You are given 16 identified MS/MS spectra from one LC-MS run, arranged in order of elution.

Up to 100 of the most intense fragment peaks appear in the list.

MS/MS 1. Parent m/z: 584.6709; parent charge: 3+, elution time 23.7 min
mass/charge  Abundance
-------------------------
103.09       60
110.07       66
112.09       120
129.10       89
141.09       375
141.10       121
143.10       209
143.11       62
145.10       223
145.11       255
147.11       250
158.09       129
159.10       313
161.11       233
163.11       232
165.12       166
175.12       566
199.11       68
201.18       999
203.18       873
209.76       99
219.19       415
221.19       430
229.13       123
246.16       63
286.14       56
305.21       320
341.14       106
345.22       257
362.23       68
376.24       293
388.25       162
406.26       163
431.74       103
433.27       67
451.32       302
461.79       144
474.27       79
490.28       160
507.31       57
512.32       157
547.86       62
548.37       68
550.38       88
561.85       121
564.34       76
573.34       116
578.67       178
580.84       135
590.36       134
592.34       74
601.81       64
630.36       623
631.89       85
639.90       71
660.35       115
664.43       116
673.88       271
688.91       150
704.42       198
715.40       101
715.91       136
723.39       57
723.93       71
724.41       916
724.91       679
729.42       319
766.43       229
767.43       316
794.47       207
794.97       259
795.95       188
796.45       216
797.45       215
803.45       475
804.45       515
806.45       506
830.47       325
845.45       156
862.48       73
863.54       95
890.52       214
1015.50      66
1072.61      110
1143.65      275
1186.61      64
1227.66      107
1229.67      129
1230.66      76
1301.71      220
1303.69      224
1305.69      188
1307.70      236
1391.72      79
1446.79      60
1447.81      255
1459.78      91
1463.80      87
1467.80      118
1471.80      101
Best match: (itraq8)-TWGGRPENVK(itraq8) 0.90
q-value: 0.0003
Measured neutral mass: 1750.991 Da
Order taken from the database: G3-R5, P6-E7
Fragment assignments: whole tag at 305.21 | y1 at 451.32 | y9^2 at 673.88 | y5 at 890.52 | prec-H2O^3 at 578.67 | b1 at 406.26 | b5-NH3 at 845.45 | y8^2 at 580.84 | immonium R-NH3 at 112.09 | y3 at 664.43 | b5^2 at 431.74 | y2 at 550.38 | a2 at 564.34 | b2 at 592.34 | b5 at 862.48 | b8^2 at 601.81

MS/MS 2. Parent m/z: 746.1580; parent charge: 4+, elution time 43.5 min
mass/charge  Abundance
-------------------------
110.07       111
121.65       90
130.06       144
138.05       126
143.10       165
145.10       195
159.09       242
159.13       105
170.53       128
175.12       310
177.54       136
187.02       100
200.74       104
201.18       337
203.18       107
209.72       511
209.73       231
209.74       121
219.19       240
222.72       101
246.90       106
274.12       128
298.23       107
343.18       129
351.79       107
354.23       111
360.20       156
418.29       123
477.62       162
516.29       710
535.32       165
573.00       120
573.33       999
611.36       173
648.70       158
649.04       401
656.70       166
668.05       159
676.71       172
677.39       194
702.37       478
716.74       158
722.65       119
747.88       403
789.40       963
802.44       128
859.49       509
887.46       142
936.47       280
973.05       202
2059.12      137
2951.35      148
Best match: (itraq8)-RLTGK(itraq8)HETADINTFSWGVANR 0.90
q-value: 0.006
Measured neutral mass: 2980.603 Da
Order taken from the database: R1-E7, T8-D10, I11-N12, G17-V18, A19-N20
Fragment assignments: b10^3 at 573.33 | y7 at 789.40 | y5 at 516.29 | b10^2 at 859.49 | y6 at 702.37 | b12^3 at 649.04 | y1 at 175.12 | y8 at 936.47 | immonium W at 159.09 | b12^2 at 973.05 | b7^3 at 477.62 | y3 at 360.20 | y3-NH3 at 343.18 | int SW at 274.12 | immonium H at 110.07

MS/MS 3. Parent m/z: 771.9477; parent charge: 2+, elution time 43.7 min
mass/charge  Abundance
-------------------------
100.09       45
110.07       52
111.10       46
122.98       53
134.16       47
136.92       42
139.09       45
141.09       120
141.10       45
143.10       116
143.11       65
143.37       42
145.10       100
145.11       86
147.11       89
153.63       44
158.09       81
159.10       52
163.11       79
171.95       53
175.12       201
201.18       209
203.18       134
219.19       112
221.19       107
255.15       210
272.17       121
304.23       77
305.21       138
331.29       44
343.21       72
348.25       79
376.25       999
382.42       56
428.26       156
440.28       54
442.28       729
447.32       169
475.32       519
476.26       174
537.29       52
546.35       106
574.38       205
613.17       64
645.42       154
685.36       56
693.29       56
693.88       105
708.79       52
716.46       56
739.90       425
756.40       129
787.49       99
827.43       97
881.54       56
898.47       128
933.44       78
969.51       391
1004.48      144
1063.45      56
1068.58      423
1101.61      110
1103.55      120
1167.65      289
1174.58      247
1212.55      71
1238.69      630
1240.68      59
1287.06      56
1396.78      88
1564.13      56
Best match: (itraq8)-AVVAAAAAGDVAPR 0.99
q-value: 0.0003
Measured neutral mass: 1541.881 Da
Order taken from the database: A8-D10
Fragment assignments: b1 at 376.25 | y4 at 442.28 | b2 at 475.32 | y12 at 1068.58 | y11 at 969.51 | y13 at 1167.65 | y2-NH3 at 255.15 | b3 at 574.38 | y1 at 175.12 | a2 at 447.32 | b4 at 645.42 | y8 at 756.40 | y10 at 898.47 | y2 at 272.17 | b10 at 1101.61 | b6 at 787.49 | y9 at 827.43 | y1-NH3 at 158.09 | a1 at 348.25 | y3 at 343.21 | y7 at 685.36 | b5 at 716.46

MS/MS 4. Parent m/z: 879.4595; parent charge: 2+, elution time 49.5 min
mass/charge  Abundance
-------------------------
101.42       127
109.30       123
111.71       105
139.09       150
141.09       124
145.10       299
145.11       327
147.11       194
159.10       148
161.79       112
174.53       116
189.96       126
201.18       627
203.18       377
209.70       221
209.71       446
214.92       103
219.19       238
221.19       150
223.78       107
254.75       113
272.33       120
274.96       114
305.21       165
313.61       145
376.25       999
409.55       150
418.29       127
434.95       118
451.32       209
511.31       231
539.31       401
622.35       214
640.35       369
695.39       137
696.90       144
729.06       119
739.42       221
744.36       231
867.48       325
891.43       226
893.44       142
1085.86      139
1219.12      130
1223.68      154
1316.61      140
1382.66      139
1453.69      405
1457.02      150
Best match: (itraq8)-AYTVQFGSC(mmts)K(itraq8) 0.99
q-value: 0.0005
Measured neutral mass: 1756.904 Da
Order taken from the database: G7-C9
Fragment assignments: b1 at 376.25 | b2 at 539.31 | b3 at 640.35 | b5 at 867.48 | a2 at 511.31 | y4 at 744.36 | y5 at 891.43 | b4 at 739.42 | b3-H2O at 622.35 | y1 at 451.32 | whole tag at 305.21 | y9 at 1382.66

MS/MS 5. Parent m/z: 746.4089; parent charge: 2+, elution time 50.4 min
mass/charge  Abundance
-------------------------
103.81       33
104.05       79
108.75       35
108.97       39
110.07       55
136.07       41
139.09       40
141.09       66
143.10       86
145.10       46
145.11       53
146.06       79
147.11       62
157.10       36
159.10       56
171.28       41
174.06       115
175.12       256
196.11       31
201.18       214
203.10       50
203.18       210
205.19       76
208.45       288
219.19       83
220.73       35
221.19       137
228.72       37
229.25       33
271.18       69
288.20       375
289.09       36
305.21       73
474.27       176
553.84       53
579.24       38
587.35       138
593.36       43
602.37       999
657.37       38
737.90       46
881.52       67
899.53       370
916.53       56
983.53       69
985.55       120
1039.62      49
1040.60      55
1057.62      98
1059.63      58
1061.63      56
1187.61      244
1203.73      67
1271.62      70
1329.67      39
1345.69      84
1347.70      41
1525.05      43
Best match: (ac)-MDPSK(itraq8)LGELR 0.99
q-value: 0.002
Measured neutral mass: 1490.803 Da
Order taken from the database: S4-K5, G7-E8
Fragment assignments: y8^2 at 602.37 | y2 at 288.20 | y1 at 175.12 | y4 at 474.27 | y5 at 587.35 | b1 at 174.06 | a1 at 146.06 | immonium M at 104.05 | y2-NH3 at 271.18 | y8 at 1203.73 | int PSK(itraq8)LGE at 916.53 | y7^2 at 553.84 | prec-NH3^2 at 737.90 | y8-H2O^2 at 593.36 | b2 at 289.09

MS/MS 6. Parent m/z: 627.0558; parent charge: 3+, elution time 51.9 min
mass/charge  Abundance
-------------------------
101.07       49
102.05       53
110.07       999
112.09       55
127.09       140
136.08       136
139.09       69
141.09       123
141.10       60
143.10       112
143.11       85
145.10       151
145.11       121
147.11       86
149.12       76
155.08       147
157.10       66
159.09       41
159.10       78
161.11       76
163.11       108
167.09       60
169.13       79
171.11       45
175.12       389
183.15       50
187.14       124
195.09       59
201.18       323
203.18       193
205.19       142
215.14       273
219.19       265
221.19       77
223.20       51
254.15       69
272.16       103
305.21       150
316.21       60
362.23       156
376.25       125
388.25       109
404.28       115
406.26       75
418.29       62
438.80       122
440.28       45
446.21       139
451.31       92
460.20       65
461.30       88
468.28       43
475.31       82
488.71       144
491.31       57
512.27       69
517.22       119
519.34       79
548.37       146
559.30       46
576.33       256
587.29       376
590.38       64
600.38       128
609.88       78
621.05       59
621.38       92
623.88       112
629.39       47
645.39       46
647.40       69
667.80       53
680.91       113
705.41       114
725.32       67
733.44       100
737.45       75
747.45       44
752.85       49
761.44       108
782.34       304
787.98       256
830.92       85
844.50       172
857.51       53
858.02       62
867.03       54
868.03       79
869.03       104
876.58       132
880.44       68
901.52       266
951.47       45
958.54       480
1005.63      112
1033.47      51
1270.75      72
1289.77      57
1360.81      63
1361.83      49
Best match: (itraq8)-TIAGNLEGLVK(itraq8)R 0.99
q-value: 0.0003
Measured neutral mass: 1878.146 Da
Order taken from the database: G8-K11
Fragment assignments: y1 at 175.12 | b11-NH3^2 at 844.50 | whole tag at 305.21 | y5 at 876.58 | y5^2 at 438.80 | y10^2 at 680.91 | y6 at 1005.63 | b5 at 761.44 | a5 at 733.44 | prec-NH3^3 at 621.38 | b2 at 519.34 | y11^2 at 737.45 | b1 at 406.26 | b4 at 647.40 | b3 at 590.38 | y10 at 1360.81 | prec-H2O^3 at 621.05 | y9 at 1289.77 | immonium R-NH3 at 112.09 | immonium E at 102.05 | b6-NH3 at 857.51 | b4-H2O at 629.39 | y9^2 at 645.39
Probably mixed in: (itraq8)-GVDC(mmts)GHGGPFGAVVVR/3 at m/z 626.32, with b2 at 461.30 | b3 at 576.33 | y6 at 600.38 | b4 at 725.32 | y7 at 747.45 | b5 at 782.34 | y9 at 901.52 | y10 at 958.54

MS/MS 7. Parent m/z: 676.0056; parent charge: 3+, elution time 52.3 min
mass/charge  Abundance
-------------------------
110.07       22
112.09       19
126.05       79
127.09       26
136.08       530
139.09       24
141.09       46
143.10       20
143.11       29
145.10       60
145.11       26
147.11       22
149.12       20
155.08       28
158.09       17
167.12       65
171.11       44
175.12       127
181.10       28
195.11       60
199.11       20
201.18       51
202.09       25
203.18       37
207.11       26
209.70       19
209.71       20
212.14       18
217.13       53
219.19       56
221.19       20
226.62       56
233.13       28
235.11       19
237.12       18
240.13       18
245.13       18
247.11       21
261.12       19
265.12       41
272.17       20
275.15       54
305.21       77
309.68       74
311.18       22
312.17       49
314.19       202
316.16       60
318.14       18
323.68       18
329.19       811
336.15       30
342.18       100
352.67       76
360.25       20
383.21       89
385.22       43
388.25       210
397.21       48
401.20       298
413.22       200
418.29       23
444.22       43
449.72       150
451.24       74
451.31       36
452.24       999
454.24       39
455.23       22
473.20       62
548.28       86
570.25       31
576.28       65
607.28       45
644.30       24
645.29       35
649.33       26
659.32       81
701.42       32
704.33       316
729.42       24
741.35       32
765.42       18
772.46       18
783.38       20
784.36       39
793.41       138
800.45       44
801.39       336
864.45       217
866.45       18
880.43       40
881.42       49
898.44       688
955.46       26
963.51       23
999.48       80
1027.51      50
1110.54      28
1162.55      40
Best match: (itraq8)-M(ox)PPFAYTPPPYDGPR 0.99
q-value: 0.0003
Measured neutral mass: 2024.995 Da
Order taken from the database: P2-F4
Fragment assignments: b1 at 452.24 | y3 at 329.19 | y8 at 898.44 | immonium Y at 136.08 | y7 at 801.39 | y6 at 704.33 | y7^2 at 401.20 | b5 at 864.45 | int PPFA at 413.22 | y8^2 at 449.72 | b4 at 793.41 | y1 at 175.12 | int PPF at 342.18 | y9 at 999.48 | whole tag at 305.21 | y6^2 at 352.67 | int PP-CO at 167.12 | int PPFAY at 576.28 | int PPYD at 473.20 | int PFA at 316.16 | int PP at 195.11 | int PF-CO at 217.13 | y8-NH3 at 881.42 | y3-NH3 at 312.17 | y5 at 607.28 | int TP-CO at 171.11 | b5-CH4SO at 800.45 | y4 at 444.22 | int YT at 265.12 | y10 at 1162.55 | y8-H2O at 880.43 | y7-NH3 at 784.36 | int PPPYD at 570.25 | int AYT at 336.15 | int GP at 155.08 | int TP-H2O at 181.10 | int PY-CO at 233.13 | int AY-CO at 207.11 | int GP-CO at 127.09 | b4-CH4SO at 729.42 | y3-H2O at 311.18 | int PPPY at 455.23 | int YT-H2O at 247.11 | y2 at 272.17 | y7-H2O at 783.38 | int TP at 199.11 | int AY at 235.11 | int PY at 261.12 | immonium R-NH3 at 112.09 | int YT-CO at 237.12 | int AYT-H2O at 318.14 | a4 at 765.42 | int PF at 245.13 | y1-NH3 at 158.09

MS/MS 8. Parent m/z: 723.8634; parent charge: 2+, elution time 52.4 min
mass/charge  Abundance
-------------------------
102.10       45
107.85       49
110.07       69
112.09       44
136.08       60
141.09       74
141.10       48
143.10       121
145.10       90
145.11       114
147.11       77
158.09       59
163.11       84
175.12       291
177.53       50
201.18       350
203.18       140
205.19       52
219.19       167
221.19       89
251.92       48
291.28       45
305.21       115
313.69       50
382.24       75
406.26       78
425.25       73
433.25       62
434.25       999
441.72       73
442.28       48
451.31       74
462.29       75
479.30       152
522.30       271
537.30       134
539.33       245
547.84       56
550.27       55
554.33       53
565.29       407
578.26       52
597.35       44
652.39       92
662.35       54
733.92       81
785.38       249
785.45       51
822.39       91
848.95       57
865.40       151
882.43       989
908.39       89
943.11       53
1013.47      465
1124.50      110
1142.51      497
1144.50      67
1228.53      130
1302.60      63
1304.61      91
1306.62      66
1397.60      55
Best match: (itraq8)-EMPPC(mmts)PPGLR 0.99
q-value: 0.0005
Measured neutral mass: 1445.712 Da
Order taken from the database: P4-C5, P7-L9
Fragment assignments: b1 at 434.25 | y8 at 882.43 | y9 at 1013.47 | b2 at 565.29 | y1 at 175.12 | y5-NH3 at 522.30 | y7 at 785.38 | y5 at 539.33 | y8-NH3 at 865.40 | a2 at 537.30 | whole tag at 305.21 | b5 at 908.39 | a1 at 406.26 | y8^2 at 441.72 | y4-NH3 at 425.25 | y1-NH3 at 158.09 | b3 at 662.35 | y4 at 442.28 | immonium R-NH3 at 112.09

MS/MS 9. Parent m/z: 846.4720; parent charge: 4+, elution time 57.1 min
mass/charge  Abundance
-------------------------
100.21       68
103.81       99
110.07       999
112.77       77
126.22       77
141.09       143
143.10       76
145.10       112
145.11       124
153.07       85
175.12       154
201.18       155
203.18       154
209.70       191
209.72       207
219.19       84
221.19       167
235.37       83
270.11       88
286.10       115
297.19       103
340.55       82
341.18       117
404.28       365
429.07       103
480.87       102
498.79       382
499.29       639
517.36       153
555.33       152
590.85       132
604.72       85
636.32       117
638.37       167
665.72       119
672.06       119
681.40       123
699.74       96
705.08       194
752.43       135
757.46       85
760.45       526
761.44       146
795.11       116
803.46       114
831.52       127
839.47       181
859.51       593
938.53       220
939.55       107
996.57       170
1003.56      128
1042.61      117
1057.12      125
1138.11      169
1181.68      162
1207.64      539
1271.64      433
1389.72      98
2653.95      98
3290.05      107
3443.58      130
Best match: (itraq8)-VLENVHIAANK(itraq8)NTVPGDVSAM(ox)VPGGIR 0.90
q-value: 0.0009
Measured neutral mass: 3381.859 Da
Order taken from the database: E3-N4, A9-V14, P15-V22, P23-I26
Fragment assignments: immonium H at 110.07 | y5 at 499.29 | b5 at 859.51 | y13-CH4SO at 1207.64 | b4 at 760.45 | y13 at 1271.64 | b6^2 at 498.79 | b1 at 404.28 | y10-CH4SO at 938.53 | y9-CH4SO at 839.47 | b6 at 996.57 | y1 at 175.12 | b2 at 517.36 | b7^2 at 555.33 | y8-CH4SO at 752.43 | b8^2 at 590.85 | a5 at 831.52 | y7-CH4SO at 681.40 | y13^2 at 636.32 | int PGD at 270.11

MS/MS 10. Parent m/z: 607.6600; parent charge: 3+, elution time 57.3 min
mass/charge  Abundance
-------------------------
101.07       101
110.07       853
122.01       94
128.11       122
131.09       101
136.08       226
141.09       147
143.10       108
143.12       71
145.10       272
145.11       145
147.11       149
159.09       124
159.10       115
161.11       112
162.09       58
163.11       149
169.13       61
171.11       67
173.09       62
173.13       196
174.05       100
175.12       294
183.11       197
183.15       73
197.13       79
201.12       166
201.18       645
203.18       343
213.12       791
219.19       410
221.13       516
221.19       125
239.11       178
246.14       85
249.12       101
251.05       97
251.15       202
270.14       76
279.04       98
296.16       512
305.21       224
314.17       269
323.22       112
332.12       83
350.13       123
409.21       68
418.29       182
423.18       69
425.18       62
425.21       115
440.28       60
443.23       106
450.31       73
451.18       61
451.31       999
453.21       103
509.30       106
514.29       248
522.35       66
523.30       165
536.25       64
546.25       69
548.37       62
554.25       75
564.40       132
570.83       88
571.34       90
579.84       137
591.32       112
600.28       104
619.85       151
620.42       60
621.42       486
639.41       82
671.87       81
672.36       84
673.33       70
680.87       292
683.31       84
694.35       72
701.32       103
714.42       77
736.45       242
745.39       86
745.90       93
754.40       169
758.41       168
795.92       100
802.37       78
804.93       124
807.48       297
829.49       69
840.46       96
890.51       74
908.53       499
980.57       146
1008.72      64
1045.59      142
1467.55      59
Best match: (ac)-AVTFSDLHTADGLK(itraq8) 0.99
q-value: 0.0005
Measured neutral mass: 1819.958 Da
Order taken from the database: A1-V2, S5-D6
Fragment assignments: y1 at 451.31 | immonium H at 110.07 | b2 at 213.12 | int TF-CO at 221.13 | b3-H2O at 296.16 | y6 at 908.53 | y3 at 621.42 | y5 at 807.48 | y10^2 at 680.87 | b3 at 314.17 | y7-H2O^2 at 514.29 | y4 at 736.45 | whole tag at 305.21 | int LH at 251.15 | int VT-H2O at 183.11 | int VT-CO at 173.13 | int HT at 239.11 | y11^2 at 754.40 | int VT at 201.12 | y7^2 at 523.30 | y7 at 1045.59 | y8^2 at 579.84 | y2 at 564.40 | y12^2 at 804.93 | int FSD at 350.13 | b4-H2O at 443.23 | int SDLH at 453.21 | int TF at 249.12 | y12-H2O^2 at 795.92 | y11-NH3^2 at 745.90 | y8-NH3^2 at 571.34 | y8-H2O^2 at 570.83 | y11-H2O^2 at 745.39 | y10-NH3^2 at 672.36 | int FSD-H2O at 332.12 | y10-H2O^2 at 671.87 | y6-H2O at 890.51 | int GL-CO at 143.12 | int GL at 171.11 | int HTAD at 425.18 | int TA at 173.09 | int TFSD at 451.18

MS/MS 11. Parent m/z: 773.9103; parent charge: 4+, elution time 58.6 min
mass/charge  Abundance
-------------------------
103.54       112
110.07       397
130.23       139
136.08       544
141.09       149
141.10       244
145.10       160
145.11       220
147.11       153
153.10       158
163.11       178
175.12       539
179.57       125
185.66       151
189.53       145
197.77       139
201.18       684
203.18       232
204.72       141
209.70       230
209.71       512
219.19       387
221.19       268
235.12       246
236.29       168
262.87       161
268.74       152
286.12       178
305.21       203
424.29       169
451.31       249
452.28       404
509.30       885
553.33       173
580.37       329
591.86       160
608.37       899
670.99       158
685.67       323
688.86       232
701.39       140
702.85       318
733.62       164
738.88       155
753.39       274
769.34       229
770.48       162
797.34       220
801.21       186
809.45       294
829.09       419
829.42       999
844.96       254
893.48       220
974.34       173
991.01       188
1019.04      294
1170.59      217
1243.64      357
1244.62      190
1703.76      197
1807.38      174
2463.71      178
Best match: (itraq8)-FGVPMGYGGPHAAFLATSQEYK(itraq8)R 0.90
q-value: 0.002
Measured neutral mass: 3091.612 Da
Order taken from the database: P4-G6, P10-H11, A13-E20, Y21-K22
Fragment assignments: y20^3 isotope at 829.42 | b3 at 608.37 | b2 at 509.30 | immonium Y at 136.08 | y1 at 175.12 | y20^3 at 829.09 | b1 at 452.28 | immonium H at 110.07 | a3 at 580.37 | b11^2 at 702.85 | y16^2 at 1019.04 | y11^2 at 809.45 | y12^2 at 844.96 | b6 at 893.48 | b9 at 1170.59 | whole tag at 305.21 | int PMG at 286.12 | a1 at 424.29 | y3 at 770.48

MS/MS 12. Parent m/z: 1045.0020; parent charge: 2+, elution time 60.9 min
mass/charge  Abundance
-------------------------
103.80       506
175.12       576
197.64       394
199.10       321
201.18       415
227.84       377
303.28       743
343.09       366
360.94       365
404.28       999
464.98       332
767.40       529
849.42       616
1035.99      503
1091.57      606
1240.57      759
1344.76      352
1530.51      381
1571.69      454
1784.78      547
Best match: (itraq8)-VNTDDC(mmts)PNIASTYGIR 0.90
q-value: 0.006
Measured neutral mass: 2087.989 Da
Order taken from the database: N2-D5, P7-I9, A10-I15
Fragment assignments: b1 at 404.28 | y11 at 1240.57 | b5 at 849.42 | y10 at 1091.57 | y1 at 175.12 | y7 at 767.40 | prec-H2O^2 at 1035.99

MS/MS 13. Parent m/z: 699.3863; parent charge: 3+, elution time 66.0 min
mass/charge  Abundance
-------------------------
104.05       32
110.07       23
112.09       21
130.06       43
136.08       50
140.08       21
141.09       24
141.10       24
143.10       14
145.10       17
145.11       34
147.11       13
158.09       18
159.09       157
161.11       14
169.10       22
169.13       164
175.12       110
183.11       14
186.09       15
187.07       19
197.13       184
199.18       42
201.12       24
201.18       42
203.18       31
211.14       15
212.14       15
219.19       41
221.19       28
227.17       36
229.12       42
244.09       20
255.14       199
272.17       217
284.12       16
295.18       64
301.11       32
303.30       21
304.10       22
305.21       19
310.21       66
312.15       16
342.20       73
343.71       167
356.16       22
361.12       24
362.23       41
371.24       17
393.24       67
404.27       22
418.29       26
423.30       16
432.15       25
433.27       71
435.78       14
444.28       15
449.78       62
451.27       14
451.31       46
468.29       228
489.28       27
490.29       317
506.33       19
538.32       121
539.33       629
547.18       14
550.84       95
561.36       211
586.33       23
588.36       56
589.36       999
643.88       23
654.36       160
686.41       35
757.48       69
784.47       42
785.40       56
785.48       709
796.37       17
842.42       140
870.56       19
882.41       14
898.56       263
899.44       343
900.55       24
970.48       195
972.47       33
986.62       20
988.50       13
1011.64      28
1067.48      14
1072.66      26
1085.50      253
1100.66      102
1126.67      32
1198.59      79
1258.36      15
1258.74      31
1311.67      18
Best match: (itraq8)-GAGVPVILDAGGMDAPVPR 0.99
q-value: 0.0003
Measured neutral mass: 2095.137 Da
Order taken from the database: none
Fragment assignments: b4 at 589.36 | b6 at 785.48 | y5 at 539.33 | y9 at 899.44 | b3 at 490.29 | b7 at 898.56 | y11 at 1085.50 | y4 at 468.29 | y2 at 272.17 | a4 at 561.36 | y2-NH3 at 255.14 | y10 at 970.48 | int VP at 197.13 | int VP-CO at 169.13 | y6 at 654.36 | y8 at 842.42 | int PVILD at 538.32 | y1 at 175.12 | y12 at 1198.59 | int ILD at 342.20 | b2 at 433.27 | a6 at 757.48 | int PVI at 310.21 | y7 at 785.40 | int LD at 229.12 | int IL-CO at 199.18 | b1 at 362.23 | int IL at 227.17 | b5 at 686.41 | b9 at 1126.67 | int DAGG at 301.11 | immonium M at 104.05 | b8 at 1011.64 | int LD-CO at 201.12 | int AP-CO at 141.10 | int GGMD at 361.12 | int AP at 169.10 | int GMD at 304.10 | immonium R-NH3 at 112.09 | int DAG at 244.09 | whole tag at 305.21 | a7 at 870.56 | int DA at 187.07 | y1-NH3 at 158.09 | y13 at 1311.67 | y3 at 371.24 | int PVIL at 423.30 | int DAP at 284.12 | int AGG at 186.09 | y4-NH3 at 451.27 | y11-H2O at 1067.48 | y9-NH3 at 882.41

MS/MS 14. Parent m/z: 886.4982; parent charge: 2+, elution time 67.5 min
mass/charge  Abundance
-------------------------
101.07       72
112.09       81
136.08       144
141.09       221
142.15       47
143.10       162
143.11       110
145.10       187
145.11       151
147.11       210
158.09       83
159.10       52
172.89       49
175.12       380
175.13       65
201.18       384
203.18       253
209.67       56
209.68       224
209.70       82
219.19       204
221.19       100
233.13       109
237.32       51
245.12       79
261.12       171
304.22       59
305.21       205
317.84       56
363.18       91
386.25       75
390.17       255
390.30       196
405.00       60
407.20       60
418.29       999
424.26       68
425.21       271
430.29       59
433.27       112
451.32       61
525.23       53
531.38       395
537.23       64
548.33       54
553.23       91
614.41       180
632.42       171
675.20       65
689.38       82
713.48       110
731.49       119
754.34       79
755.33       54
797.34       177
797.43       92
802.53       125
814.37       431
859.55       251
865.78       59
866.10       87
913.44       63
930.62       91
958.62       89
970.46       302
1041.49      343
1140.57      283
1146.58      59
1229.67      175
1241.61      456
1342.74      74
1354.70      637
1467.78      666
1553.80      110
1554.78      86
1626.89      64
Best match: (itraq8)-LLTVAGVPYEYSR 0.99
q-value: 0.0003
Measured neutral mass: 1770.982 Da
Order taken from the database: P8-E10, Y11-S12
Fragment assignments: b1 at 418.29 | y12 at 1354.70 | y11 at 1241.61 | y6 at 814.37 | b2 at 531.38 | y1 at 175.12 | y9 at 1041.49 | y8 at 970.46 | y10 at 1140.57 | y3 at 425.21 | int PYE at 390.17 | b6 at 859.55 | whole tag at 305.21 | a1 at 390.30 | b3-H2O at 614.41 | y6-NH3 at 797.34 | b3 at 632.42 | int PY at 261.12 | immonium Y at 136.08 | b5 at 802.53 | b4 at 731.49 | b4-H2O at 713.48 | int PY-CO at 233.13 | a7 at 930.62 | int PYEY at 553.23 | b7 at 958.62 | y1-NH3 at 158.09 | immonium R-NH3 at 112.09 | y2-NH3 at 245.12 | y4-NH3 at 537.23 | y7 at 913.44 | y3-H2O at 407.20

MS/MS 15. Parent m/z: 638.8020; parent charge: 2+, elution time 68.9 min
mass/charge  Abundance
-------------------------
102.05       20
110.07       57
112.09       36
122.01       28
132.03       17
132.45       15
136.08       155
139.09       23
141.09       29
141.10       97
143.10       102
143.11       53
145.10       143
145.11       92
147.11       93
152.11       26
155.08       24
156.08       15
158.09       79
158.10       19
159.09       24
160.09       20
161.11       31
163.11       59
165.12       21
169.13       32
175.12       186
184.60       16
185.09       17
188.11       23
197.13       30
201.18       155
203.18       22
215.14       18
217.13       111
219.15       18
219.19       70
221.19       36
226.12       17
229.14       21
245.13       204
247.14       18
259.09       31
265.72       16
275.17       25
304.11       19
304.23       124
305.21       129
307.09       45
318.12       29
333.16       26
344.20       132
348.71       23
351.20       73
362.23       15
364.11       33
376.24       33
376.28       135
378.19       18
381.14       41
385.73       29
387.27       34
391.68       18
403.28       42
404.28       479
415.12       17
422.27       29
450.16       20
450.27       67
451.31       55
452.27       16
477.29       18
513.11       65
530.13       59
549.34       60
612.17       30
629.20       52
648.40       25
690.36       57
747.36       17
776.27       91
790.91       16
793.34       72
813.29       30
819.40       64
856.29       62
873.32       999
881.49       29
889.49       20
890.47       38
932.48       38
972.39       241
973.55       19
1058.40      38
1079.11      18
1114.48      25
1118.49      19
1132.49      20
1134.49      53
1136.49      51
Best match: (itraq8)-VPFVC(mmts)GC(mmts)R 0.99
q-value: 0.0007
Measured neutral mass: 1275.589 Da
Order taken from the database: G6-C7
Fragment assignments: y7 at 873.32 | b1 at 404.28 | y1 at 175.12 | a1 at 376.28 | int PFV at 344.20 | whole tag at 305.21 | y6 at 776.27 | y1-NH3 at 158.09 | y4-NH3 at 513.11 | y7-NH3 at 856.29 | y4 at 530.13 | y5 at 629.20 | y2-NH3 at 307.09 | y3 at 381.14 | immonium R-NH3 at 112.09 | y3-NH3 at 364.11 | y5-NH3 at 612.17 | b3 at 648.40

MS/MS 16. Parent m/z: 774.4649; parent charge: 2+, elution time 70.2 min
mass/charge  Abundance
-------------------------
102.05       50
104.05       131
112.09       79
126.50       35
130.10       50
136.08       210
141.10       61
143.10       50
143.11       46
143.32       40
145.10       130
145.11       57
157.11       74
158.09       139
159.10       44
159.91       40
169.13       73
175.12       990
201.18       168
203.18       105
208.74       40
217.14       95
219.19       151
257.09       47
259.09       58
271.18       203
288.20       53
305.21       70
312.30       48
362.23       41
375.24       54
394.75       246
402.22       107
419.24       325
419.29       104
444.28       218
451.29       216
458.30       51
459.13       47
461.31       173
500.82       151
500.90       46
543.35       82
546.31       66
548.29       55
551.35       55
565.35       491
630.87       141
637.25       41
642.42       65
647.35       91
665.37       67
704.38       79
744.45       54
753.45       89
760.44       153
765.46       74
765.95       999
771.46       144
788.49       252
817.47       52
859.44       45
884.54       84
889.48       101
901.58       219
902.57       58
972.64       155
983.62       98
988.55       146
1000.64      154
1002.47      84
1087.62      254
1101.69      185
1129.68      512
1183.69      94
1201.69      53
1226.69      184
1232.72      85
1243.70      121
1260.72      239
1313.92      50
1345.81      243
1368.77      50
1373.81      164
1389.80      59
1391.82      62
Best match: (itraq8)-RVVELVEMLR 0.99
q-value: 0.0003
Measured neutral mass: 1546.915 Da
Order taken from the database: none
Fragment assignments: prec-NH3^2 at 765.95 | y1 at 175.12 | b7 at 1129.68 | b7^2 at 565.35 | y3 at 419.24 | y9 at 1087.62 | b4 at 788.49 | a9 at 1345.81 | b8 at 1260.72 | b5 at 901.58 | b5^2 at 451.29 | y2-NH3 at 271.18 | a7 at 1101.69 | b1 at 461.31 | b9 at 1373.81 | a6 at 972.64 | b6 at 1000.64 | y6 at 760.44 | b6^2 at 500.82 | y8 at 988.55 | b4-NH3 at 771.46 | b8^2 at 630.87 | y1-NH3 at 158.09 | immonium M at 104.05 | b8-NH3 at 1243.70 | y3-NH3 at 402.22 | y7 at 889.48 | b6-NH3 at 983.62 | y5 at 647.35 | b5-NH3 at 884.54 | b2-NH3 at 543.35 | immonium R-NH3 at 112.09 | y1-H2O at 157.11 | prec-H2O^2 at 765.46 | whole tag at 305.21 | b3-NH3 at 642.42 | y4 at 548.29 | y2 at 288.20 | immonium E at 102.05

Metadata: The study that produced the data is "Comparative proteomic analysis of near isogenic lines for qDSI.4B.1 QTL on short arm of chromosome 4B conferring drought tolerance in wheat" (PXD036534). The sample comes from Triticum aestivum. Proteolytic enzyme: trypsin. Spectrometer: Q Exactive HF.